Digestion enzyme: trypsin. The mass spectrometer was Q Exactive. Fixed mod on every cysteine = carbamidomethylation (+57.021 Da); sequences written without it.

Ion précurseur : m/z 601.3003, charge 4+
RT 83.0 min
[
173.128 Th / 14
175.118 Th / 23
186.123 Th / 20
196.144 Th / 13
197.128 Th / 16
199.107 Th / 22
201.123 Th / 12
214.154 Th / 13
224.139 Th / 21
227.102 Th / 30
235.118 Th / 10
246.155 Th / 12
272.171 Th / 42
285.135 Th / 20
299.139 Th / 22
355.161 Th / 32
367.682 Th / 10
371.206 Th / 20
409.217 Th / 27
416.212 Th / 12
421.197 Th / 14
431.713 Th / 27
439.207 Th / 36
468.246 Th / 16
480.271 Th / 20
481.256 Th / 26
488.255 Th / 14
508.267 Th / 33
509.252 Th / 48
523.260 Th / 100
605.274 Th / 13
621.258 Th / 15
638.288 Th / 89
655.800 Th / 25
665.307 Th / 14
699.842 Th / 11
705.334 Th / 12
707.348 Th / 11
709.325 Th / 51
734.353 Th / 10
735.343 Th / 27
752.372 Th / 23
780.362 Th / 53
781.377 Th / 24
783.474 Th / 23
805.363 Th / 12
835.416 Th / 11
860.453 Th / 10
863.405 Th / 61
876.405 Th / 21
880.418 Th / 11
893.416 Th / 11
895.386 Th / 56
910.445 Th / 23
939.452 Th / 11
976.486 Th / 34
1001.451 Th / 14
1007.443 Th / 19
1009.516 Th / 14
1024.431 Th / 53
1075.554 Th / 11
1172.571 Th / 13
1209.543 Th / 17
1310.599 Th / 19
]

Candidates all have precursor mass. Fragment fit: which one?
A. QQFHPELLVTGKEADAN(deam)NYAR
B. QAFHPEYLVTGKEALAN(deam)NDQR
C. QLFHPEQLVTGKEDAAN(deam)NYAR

C, QLFHPEQLVTGKEDAAN(deam)NYAR. For the b and y ions, the match counts are 15 for A, 1 for B and 17 for C.

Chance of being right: 0.98
Peak assignments:
mz,ion
523.260,y4
638.288,y5
863.405,b7-NH3
895.386,y8
780.362,y7
1024.431,y9
709.325,y6
509.252,b4-NH3
976.486,b8-NH3
508.267,b4-H2O
355.161,y6^2
227.102,internal-PE
735.343,b6-NH3
409.217,y3
431.713,b7-H2O^2
655.800,y12^2
752.372,b6
175.118,y1
199.107,internal-PE-CO
224.139,b2-H2O
371.206,b3-H2O
285.135,internal-FH
186.123,internal-GK
1310.599,y12
1209.543,y11
468.246,internal-PEQL
621.258,y5-NH3
173.128,internal-VT-CO
488.255,b8-H2O^2
605.274,y11^2
214.154,a2
201.123,internal-VT
705.334,y13^2
416.212,internal-TGKE
246.155,y2
880.418,b7
1075.554,b9-NH3
734.353,b6-H2O
235.118,internal-HP
367.682,b6-H2O^2